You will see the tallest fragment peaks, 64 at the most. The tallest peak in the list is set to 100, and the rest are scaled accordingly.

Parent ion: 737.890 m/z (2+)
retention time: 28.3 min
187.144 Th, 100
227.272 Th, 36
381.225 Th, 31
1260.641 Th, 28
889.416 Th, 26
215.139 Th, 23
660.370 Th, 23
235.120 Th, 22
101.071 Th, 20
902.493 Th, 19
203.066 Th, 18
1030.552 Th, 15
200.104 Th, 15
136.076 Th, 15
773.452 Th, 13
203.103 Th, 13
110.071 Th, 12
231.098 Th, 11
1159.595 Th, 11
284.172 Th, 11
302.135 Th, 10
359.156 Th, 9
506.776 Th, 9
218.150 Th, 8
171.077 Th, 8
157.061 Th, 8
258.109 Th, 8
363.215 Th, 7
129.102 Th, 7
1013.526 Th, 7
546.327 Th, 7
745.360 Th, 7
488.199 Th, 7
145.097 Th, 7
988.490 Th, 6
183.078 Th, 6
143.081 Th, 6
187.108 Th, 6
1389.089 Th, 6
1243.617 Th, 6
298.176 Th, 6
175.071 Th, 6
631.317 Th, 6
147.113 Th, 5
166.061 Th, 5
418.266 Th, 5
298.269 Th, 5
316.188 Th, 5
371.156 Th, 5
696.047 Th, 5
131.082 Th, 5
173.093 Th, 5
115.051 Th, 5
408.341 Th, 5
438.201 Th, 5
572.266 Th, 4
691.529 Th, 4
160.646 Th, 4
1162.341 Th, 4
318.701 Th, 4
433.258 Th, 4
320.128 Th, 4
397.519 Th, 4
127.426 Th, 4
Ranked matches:
#1 TITEQEINQSLAK (0.50)
#2 TLTEQEINQSLAK (0.50)
The sequence fits with Ile and with Leu.
Precursor neutral mass: 1473.765 Da
Fragment matches under the best match: 101.071 (immonium Q), 129.102 (y1-H2O), 147.113 (y1), 187.144 (a2), 203.103 (internal-TE-CO), 215.139 (b2), 218.150 (y2), 231.098 (internal-TE), 258.109 (internal-EQ), 298.176 (b3-H2O), 316.188 (b3), 359.156 (internal-TEQ), 418.266 (y4), 488.199 (internal-TEQE), 506.776 (y9-H2O²⁺), 546.327 (y5), 660.370 (y6), 773.452 (y7), 902.493 (y8), 1013.526 (y9-NH3), 1030.552 (y9), 1159.595 (y10), 1243.617 (y11-NH3), 1260.641 (y11)

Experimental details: Proteins were cut into peptides with trypsin. Peptide fragmentation: HCD.